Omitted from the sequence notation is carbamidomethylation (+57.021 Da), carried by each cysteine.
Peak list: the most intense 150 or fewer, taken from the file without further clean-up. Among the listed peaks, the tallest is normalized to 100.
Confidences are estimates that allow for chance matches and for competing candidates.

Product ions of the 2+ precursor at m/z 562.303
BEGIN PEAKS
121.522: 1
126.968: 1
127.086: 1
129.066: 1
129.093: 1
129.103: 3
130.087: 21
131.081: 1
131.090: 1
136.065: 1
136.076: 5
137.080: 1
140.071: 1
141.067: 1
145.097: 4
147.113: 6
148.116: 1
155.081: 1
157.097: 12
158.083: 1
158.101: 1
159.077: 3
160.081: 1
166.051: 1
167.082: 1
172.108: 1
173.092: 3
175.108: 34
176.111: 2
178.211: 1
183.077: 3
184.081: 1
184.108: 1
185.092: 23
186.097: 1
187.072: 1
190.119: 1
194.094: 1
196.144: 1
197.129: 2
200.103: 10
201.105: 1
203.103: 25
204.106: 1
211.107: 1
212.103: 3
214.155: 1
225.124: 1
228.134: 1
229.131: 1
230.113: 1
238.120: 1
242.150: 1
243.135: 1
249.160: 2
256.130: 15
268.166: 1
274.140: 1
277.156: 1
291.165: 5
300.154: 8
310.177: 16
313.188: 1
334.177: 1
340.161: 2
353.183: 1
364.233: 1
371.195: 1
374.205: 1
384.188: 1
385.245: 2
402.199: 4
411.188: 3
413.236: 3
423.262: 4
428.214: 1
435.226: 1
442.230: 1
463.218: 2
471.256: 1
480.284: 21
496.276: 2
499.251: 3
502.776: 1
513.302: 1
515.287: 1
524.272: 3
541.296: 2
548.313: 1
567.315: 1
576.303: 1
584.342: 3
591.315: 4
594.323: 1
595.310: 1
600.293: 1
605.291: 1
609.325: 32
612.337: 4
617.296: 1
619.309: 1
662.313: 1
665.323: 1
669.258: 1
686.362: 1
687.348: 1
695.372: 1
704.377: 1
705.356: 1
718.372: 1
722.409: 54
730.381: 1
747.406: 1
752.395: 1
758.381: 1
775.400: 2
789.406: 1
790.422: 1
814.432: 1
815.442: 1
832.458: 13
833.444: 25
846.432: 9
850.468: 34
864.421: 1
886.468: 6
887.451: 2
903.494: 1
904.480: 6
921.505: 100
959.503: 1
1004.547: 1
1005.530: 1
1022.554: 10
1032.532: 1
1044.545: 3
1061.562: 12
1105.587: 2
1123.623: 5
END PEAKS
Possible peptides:
1. TTAQIEGLYK | confident
Modified residues: none
Molecular formula: C50H82N12O17
Calculated mass: 1122.5921 Da
Intensity explained: 81%
Backbone bonds with an ion: 9 of 9
Protein: Leucine-rich PPR motif-containing protein, mitochondrial (LOC113497831, A0A7E5VYJ3)
Protein positions: 651-660
Taxon: Trichoplusia ni
Residues the ladder does not order: none
Annotated peaks: 147.113 [y1] | 310.177 [y2] | 423.262 [y3] | 480.284 [y4] | 609.325 [y5] | 722.409 [y6] | 850.468 [y7] | 921.505 [y8] | 1022.554 [y9] | 203.103 [b2] | 274.140 [b3] | 402.199 [b4] | 515.287 [b5] | 814.432 [b8] | 129.103 [y1-18] | 130.087 [y1-17] | 591.315 [y5-18] | 832.458 [y7-18] | 833.444 [y7-17] | 903.494 [y8-18] | 904.480 [y8-17] | 1004.547 [y9-18] | 1005.530 [y9-17] | 502.776 [y9-18^2+] | 185.092 [b2-18] | 256.130 [b3-18] | 384.188 [b4-18] | 175.108 [a2] | 374.205 [a4] | 145.097 [TA-28 internal] | 155.081 [TA-18 internal] | 159.077 [EG-28 internal] | 172.108 [AQ-28 internal] | 173.092 [TA internal] | 187.072 [EG internal] | 200.103 [AQ internal] | 214.155 [QI-28 internal] | 225.124 [IE-18 internal] | 242.150 [QI internal] | 243.135 [IE internal] | 249.160 [LY-28 internal] | 277.156 [LY internal] | 300.154 [IEG internal] | 313.188 [AQI internal] | 334.177 [GLY internal] | 353.183 [QIE-18 internal] | 371.195 [QIE internal] | 428.214 [QIEG internal] | 442.230 [AQIE internal] | 463.218 [EGLY internal] | 136.076 [imm. Y] | 131.090 [y1-17 isotope] | 137.080 [imm. Y isotope] | 148.116 [y1 isotope] | 160.081 [EG-28 internal isotope] | 176.111 [a2 isotope] | 186.097 [b2-18 isotope] | 201.105 [AQ internal isotope] | 204.106 [b2 isotope]

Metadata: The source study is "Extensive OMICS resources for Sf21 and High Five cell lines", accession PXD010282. The study's record names Spodoptera frugiperda and Trichoplusia ni. Experimental condition: strain: High Five; material: cells; extract: tryptic peptides, high pH reversed-phase prefractionated; method: MaxQuant Andromeda peak list, HCD FTMS. The digesting enzyme was trypsin. These are deconvoluted peaks, so an ion of higher charge, the precursor included, can appear at its 1+ m/z.